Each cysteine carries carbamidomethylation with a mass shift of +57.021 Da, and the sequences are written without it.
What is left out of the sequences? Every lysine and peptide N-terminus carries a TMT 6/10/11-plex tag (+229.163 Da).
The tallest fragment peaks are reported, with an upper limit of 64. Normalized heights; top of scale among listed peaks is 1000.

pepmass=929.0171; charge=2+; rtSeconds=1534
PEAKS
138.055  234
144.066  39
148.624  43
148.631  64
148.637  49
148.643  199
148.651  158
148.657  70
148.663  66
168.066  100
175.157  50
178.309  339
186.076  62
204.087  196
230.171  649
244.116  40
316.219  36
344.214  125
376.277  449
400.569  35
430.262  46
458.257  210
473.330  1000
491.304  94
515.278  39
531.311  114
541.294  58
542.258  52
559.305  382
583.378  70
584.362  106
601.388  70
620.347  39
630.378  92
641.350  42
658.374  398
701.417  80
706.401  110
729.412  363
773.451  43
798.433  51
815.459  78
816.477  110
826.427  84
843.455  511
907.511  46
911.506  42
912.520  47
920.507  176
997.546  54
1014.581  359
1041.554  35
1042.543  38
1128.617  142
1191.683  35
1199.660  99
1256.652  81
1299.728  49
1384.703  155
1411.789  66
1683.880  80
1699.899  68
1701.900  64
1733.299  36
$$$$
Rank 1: NNTVANPTSQQPK
Match probability: 0.99
Calculated monoisotopic mass: 1856.0158 Da
Error: +2.1 ppm
Neutral mass: 1856.020 Da
Residues whose order the peaks leave open: P7-T8, S9-Q10
Ion assignments: 473.330 is y2, 230.171 is whole tag, 843.455 is b6, 376.277 is y1, 658.374 is b4, 559.305 is b3, 729.412 is b5, 1014.581 is y7, 458.257 is b2, 920.507 is precursor-NH3++, 1384.703 is b11, 1128.617 is y8, 344.214 is b1, 531.311 is a3, 816.477 is y5, 584.362 is y3-NH3, 1199.660 is y9, 630.378 is a4, 826.427 is b6-NH3, 1256.652 is b10, 701.417 is a5, 815.459 is a6, 583.378 is y3-H2O, 601.388 is y3, 541.294 is b3-H2O, 997.546 is y7-NH3, 542.258 is int(PTSQQ), 430.262 is a2, 641.350 is b4-NH3, 316.219 is a1, 1041.554 is b8

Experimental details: This one is from Arabidopsis thaliana. Seedlings lysed in urea/SDS buffer, FASP digestion, TMT6 labelling, offline pre-fractionation on Ultimate 3000, nano-LC-MS/MS on Orbitrap Fusion Lumos with EASY-nLC; Proteome Discoverer 2.1 and Scaffold Q+. Experimental condition: strain: Col-4; material: seedlings; genotype: wild type; medium: half-strength Murashige and Skoog, 1% sucrose, agar; fraction: 5. The sample was digested using trypsin. The measurements used Orbitrap Fusion Lumos as the mass spectrometer and HCD for fragmentation.